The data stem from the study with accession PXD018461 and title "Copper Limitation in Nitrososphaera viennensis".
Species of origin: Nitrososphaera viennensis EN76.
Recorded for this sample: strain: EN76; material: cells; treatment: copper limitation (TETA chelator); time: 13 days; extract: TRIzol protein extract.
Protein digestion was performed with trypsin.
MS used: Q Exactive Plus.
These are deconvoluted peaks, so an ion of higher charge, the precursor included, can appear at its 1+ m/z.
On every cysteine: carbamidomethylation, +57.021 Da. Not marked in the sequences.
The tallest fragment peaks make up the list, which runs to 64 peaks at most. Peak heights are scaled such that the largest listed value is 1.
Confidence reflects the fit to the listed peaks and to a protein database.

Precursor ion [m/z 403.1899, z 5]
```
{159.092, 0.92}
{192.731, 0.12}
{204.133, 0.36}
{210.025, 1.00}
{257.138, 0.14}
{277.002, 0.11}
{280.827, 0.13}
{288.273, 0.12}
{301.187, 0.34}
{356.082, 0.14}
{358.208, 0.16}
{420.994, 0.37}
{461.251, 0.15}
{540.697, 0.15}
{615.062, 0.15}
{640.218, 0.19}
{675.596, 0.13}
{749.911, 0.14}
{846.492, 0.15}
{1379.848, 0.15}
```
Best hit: INHSDGEHFHFFWGPGK
Posterior probability: 0.60
Labelled peaks: 159.092 (immonium W) | 204.133 (y2) | 301.187 (y3) | 358.208 (y4)